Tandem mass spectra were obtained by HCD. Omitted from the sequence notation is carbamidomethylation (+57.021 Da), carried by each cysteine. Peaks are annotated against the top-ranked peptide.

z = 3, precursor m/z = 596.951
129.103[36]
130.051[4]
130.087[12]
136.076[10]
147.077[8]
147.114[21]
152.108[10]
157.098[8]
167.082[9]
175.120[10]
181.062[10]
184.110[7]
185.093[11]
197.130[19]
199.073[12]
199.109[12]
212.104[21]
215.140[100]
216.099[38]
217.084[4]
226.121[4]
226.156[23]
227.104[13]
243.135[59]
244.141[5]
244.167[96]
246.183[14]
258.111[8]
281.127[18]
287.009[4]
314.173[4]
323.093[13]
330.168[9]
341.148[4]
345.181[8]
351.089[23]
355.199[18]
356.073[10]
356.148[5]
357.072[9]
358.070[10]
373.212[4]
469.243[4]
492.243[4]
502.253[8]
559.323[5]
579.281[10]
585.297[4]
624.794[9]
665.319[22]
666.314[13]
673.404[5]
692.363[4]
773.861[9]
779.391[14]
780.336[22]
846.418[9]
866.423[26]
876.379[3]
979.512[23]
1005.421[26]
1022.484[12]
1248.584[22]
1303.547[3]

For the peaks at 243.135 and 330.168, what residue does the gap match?
That is a gap of 87.033, so it matches serine (S) (residue mass 87.032).

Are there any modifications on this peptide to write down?
The answer is no.

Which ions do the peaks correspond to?
ion	m/z
y1-H2O	129.10
y1-NH3	130.09
imm(Y)	136.08
y1	147.11
int SP-CO	157.10
int SP-H2O	167.08
int PN-CO	184.11
int SP	185.09
int ES-H2O	199.07
int PE-CO	199.11
int PN	212.10
a2	215.14
int ES	217.08
y2-H2O	226.16
int PE	227.10
b2	243.14
y2	244.17
b3	330.17
int NPE	341.15
y3-H2O	355.20
int EEP	356.15
y3	373.21
int PENK	469.24
y4	502.25
y10^2+	624.79
y5	665.32
y13^2+	773.86
y8	1022.48
y10	1248.58

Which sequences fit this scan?
LESPNPENKDYEEPK
Confidence: almost certain

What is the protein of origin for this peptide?
Protein sel-1 homolog 1 (SEL1L, Q9UBV2), residues 94 to 108.

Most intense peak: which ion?
m/z 215.140, ion a2, the first 2 residues (LE), charge 1+, minus CO.

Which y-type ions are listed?
y1, y2, y3, y4, y5, y8, y10 and y13.